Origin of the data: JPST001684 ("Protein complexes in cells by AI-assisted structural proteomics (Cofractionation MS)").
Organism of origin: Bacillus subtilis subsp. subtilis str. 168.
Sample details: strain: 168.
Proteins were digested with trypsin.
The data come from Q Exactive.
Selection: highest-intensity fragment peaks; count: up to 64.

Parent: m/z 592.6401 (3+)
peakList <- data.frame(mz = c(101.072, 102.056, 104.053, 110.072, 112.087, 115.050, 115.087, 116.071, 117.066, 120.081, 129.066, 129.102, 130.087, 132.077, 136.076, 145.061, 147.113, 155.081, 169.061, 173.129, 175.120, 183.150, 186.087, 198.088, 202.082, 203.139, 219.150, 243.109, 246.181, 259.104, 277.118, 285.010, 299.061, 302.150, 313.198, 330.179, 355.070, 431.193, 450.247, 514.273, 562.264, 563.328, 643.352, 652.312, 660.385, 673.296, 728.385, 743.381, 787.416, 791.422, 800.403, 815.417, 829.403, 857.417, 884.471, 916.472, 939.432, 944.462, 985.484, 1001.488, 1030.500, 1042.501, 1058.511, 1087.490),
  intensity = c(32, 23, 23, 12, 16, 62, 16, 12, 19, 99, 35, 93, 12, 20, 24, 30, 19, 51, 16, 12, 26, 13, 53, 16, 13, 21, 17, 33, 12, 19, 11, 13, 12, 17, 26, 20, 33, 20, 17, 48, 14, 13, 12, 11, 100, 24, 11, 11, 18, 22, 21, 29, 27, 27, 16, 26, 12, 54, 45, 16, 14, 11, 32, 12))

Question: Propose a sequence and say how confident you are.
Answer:
#1 GVRPGFEGGQMPLFQR (secure)

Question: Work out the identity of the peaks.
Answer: imm. Q at 101.07, imm. E at 102.06, imm. M at 104.05, imm. R-NH3 at 112.09, imm. F at 120.08, a2 at 129.10, y1 at 175.12, int GGQ at 243.11, int PGF at 302.15, b3 at 313.20, int PGFE at 431.19, y3 at 450.25, y4 at 563.33, y5-NH3 at 643.35, y5 at 660.39, b7 at 743.38, y6 at 791.42, b8 at 800.40, b9 at 857.42, b10 at 985.48

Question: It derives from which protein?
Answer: Large ribosomal subunit protein uL15 (rplO, P19946), residues 45 to 60.

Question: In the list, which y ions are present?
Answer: y1, y3, y4, y5 and y6.

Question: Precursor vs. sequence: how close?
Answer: Error in ppm: +2.7 (calculated m/z 592.6385).

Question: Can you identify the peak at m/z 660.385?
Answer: Identity of m/z 660.385: y5 - the last 5 residues (PLFQR), charge 1+.